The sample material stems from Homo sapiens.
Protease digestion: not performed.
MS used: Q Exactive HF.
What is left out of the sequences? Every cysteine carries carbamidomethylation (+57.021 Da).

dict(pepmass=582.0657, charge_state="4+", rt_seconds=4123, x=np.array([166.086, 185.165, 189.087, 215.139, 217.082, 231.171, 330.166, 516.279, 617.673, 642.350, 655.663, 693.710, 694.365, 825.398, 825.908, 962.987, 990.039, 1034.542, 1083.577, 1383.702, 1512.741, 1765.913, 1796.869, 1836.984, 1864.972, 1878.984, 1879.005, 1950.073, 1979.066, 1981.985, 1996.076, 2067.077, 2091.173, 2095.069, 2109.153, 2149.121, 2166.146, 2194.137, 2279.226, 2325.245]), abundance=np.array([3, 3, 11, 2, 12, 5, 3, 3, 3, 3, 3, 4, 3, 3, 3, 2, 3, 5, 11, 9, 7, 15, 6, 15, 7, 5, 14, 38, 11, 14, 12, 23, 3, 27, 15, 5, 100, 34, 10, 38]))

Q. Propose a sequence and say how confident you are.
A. {"SEIAHRFKDLGEEHFKGLVL": "confident, 99%"}

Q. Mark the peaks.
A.
189.087  a2+
217.082  b2+
231.171  y2+
330.166  b3+
642.350  y16+++
694.365  b6+
825.398  b14++
962.987  b16++
1383.702  b12+
1512.741  b13+
1796.869  b15+
1979.066  y17-NH3+
1981.985  b17+
1996.076  y17+
2067.077  a18+
2095.069  b18+
2109.153  y18+
2166.146  a19+
2194.137  b19+
2325.245  precursor+

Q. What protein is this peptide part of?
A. Albumin (ALB, P02769, Bos taurus), residues 29 to 48.

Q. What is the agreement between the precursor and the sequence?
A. With a calculated m/z of 582.0642, the error comes to +2.6 ppm.

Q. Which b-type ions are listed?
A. b2, b3, b6, b12, b13, b14, b15, b16, b17, b18 and b19.